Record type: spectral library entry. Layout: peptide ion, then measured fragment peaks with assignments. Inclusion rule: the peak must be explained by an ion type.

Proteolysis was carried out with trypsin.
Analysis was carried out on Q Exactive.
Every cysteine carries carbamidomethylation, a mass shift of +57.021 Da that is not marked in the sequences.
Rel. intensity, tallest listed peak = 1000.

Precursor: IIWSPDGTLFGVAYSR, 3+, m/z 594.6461
120.081 ... 1000 <imm. F>
129.102 ... 851 <internal-GV-CO>
136.076 ... 256 <imm. Y>
143.118 ... 399 <internal-VA-CO>
157.097 ... 284 <internal-GV>
159.092 ... 372 <imm. W>
171.113 ... 202 <internal-VA>
175.120 ... 274 <y1>
187.144 ... 292 <internal-TL-CO>
197.129 ... 46 <internal-TL-H2O>
199.180 ... 545 <a2>
213.087 ... 62 <internal-PD>
215.139 ... 149 <internal-TL>
227.176 ... 171 <b2>
228.135 ... 53 <internal-GVA>
245.125 ... 44 <y2-NH3>
262.152 ... 177 <y2>
425.216 ... 214 <y3>
496.252 ... 485 <y4>
500.285 ... 57 <b4>
652.342 ... 737 <y6>
799.411 ... 498 <y7>
852.423 ... 65 <b8-H2O>
870.431 ... 66 <b8>
983.529 ... 73 <b9>
Probability correct: 99%

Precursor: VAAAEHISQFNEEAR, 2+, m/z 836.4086
110.071 ... 138 <imm. H>
143.082 ... 31 <internal-AA>
143.118 ... 65 <a2>
171.113 ... 140 <b2>
175.119 ... 126 <y1>
214.119 ... 26 <internal-AAA>
223.156 ... 72 <internal-HI-CO>
242.150 ... 177 <b3>
246.156 ... 153 <y2>
251.150 ... 80 <internal-HI>
267.108 ... 39 <internal-EH>
285.191 ... 24 <a4>
313.187 ... 38 <b4>
338.145 ... 28 <internal-AEH>
343.161 ... 38 <internal-AAAE>
409.182 ... 22 <internal-AAEH>
504.241 ... 26 <y4>
551.293 ... 159 <a6>
579.287 ... 358 <b6>
615.799 ... 254 <y10²⁺>
618.291 ... 88 <y5>
664.380 ... 60 <a7>
692.375 ... 175 <b7>
715.839 ... 41 <y12²⁺>
751.356 ... 110 <y13²⁺>
751.852 ... 156 <y13²⁺ M+1>
765.357 ... 121 <y6>
778.361 ... 23 <y14-NH3²⁺>
786.874 ... 82 <y14²⁺>
827.399 ... 69 <precursor-H2O²⁺>
827.900 ... 107 <precursor-NH3²⁺>
893.412 ... 105 <y7>
963.421 ... 67 <y8-NH3>
980.443 ... 1000 <y8>
1093.524 ... 457 <y9>
1230.588 ... 328 <y10>
1359.635 ... 117 <y11>
1501.688 ... 25 <y13>
Probability correct: 99%

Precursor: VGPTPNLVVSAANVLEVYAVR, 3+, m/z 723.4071
129.103 ... 421 <a2>
136.076 ... 364 <imm. Y>
159.078 ... 78 <internal-SA>
175.119 ... 115 <y1>
325.188 ... 100 <internal-PNL>
334.176 ... 80 <internal-VYA>
345.226 ... 106 <y3>
508.290 ... 431 <y4>
607.354 ... 278 <y5>
679.375 ... 252 <b7>
736.400 ... 773 <y6>
778.441 ... 143 <b8>
849.487 ... 1000 <y7>
948.541 ... 107 <y8>
1062.592 ... 97 <y9>
1063.596 ... 97 <y9 M+1>
1106.627 ... 102 <b12>
1220.664 ... 92 <b13>
Probability correct: 99%

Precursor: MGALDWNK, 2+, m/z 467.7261
104.053 ... 1000 <imm. M>
129.102 ... 402 <y1-H2O>
130.086 ... 84 <y1-NH3>
147.113 ... 265 <y1>
159.091 ... 259 <imm. W>
161.075 ... 167 <a2>
189.069 ... 485 <b2>
244.129 ... 75 <y2-NH3>
260.106 ... 232 <b3>
261.155 ... 301 <y2>
357.179 ... 70 <internal-GALD>
447.235 ... 253 <y3>
562.263 ... 232 <y4>
675.347 ... 96 <y5>
746.384 ... 91 <y6>
803.402 ... 597 <y7>
Probability correct: 99%